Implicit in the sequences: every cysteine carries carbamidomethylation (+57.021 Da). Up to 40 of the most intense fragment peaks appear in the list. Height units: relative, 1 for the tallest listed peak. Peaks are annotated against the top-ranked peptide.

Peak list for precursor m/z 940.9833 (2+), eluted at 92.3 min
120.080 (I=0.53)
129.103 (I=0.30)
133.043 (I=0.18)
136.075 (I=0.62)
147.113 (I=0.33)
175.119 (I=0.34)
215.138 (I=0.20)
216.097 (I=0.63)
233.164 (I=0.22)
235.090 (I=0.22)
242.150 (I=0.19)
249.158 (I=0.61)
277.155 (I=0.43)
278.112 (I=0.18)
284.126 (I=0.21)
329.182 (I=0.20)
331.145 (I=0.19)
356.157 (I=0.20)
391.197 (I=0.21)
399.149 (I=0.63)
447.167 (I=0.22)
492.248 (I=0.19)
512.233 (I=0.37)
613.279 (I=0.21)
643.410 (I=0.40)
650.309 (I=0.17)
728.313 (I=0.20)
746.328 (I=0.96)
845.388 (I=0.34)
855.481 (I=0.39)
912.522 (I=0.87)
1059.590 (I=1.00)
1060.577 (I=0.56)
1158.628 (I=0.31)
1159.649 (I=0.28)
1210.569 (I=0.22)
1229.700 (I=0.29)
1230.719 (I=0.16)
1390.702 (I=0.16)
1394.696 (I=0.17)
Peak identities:
mz,ion
147.113,y1 +K
643.410,y6
855.481,y8 +PD
912.522,y9 +G
1059.590,y10 +F
1229.700,y12 +AV
277.155,b2 +LY
391.197,b3 +N
492.248,b4 +T
129.103,y1-H2O
249.158,a2
216.097,int. NT
278.112,int. YN
331.145,int. CAV
447.167,int. NTCA
120.080,imm. F
133.043,imm. C(cam)
136.075,imm. Y
Ranked matches:
1. LYNTCAVFGPDGNLLVK | 0.99
Chemical formula: C85H133N21O25S; Precursor mass error: +1.0 ppm; Matched intensity: 54%; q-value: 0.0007; Protein: Omega-amidase NIT2 (Nit2, Q497B0); Location: 93-109; Species: Rattus norvegicus; Precursor neutral mass: 1879.952 Da

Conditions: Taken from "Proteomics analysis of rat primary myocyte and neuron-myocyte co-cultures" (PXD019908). Organism of origin: Rattus norvegicus. Recorded for this sample: material: neonatal cardiomyocyte and sympathetic neuron co-culture cells; treatment: co-culture with sympathetic stellate neurons. Proteins were subjected to digestion with trypsin. MS used: Q Exactive.